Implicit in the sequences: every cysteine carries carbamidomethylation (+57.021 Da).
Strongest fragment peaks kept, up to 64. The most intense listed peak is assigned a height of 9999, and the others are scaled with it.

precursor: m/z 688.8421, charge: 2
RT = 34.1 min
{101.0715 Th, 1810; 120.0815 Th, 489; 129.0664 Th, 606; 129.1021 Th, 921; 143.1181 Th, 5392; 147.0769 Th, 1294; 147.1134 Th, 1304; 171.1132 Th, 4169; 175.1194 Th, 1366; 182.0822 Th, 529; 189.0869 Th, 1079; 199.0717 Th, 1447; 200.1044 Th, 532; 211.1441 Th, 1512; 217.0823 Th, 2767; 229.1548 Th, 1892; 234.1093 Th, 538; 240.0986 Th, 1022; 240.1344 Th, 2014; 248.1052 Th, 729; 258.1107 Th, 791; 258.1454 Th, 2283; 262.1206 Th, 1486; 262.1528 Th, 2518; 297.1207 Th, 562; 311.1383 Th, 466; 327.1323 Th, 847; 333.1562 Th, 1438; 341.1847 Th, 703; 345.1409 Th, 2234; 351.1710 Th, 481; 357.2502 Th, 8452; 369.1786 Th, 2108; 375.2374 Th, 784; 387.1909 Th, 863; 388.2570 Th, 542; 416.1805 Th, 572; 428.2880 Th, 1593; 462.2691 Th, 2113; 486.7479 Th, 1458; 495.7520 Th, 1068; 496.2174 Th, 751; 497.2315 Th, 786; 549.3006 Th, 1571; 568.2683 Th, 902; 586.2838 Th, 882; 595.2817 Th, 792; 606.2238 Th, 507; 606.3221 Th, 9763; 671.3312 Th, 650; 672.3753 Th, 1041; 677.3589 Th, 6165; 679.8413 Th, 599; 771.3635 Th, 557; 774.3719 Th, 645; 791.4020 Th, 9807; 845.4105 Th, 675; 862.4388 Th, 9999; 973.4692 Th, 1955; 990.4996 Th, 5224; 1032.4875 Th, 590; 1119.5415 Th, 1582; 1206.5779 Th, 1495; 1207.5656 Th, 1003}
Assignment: GLSEQANAGSSLSR (99%)
Modified residues: none | Elemental formula: C54H93N19O23 | Precursor error: +0.3 ppm | Share of listed intensity explained: 76% | Bond coverage: 12 of 13 | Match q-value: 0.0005 | Organism: Marchantia polymorpha | Precursor neutral mass: 1375.670 Da | Specificity: one end was not made by the enzyme | Residues the ladder does not order: G1-L2
Matched peaks:
862.4388 y9
791.4020 y8
606.3221 y6
677.3589 y7
143.1181 a2
990.4996 y10
171.1132 b2
217.0823 internal SE
262.1528 y2
258.1454 b3
345.1409 internal SEQ
462.2691 y4
369.1786 b4-H2O
240.1344 b3-H2O
973.4692 y10-NH3
101.0715 imm Q
1119.5415 y11
549.3006 y5
1206.5779 y12
486.7479 y10-H2O^2
199.0717 internal SE-H2O
175.1194 y1
189.0869 internal SE-CO
495.7520 y10^2
240.0986 internal EQ-H2O
568.2683 b6-H2O
586.2838 b6
387.1909 b4
327.1323 internal SEQ-H2O
595.2817 y12-NH3^2
258.1107 internal EQ
497.2315 b5-H2O
375.2374 y3
845.4105 y9-NH3
774.3719 y8-NH3
129.0664 internal AG
679.8413 precursor-H2O^2
416.1805 internal SEQA
771.3635 b8
200.1044 internal QA

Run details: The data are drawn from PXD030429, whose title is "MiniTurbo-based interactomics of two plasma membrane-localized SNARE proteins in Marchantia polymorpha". Taxonomy: Marchantia polymorpha. Digestion was done with trypsin. The instrument was Q Exactive, and the fragmentation method was HCD.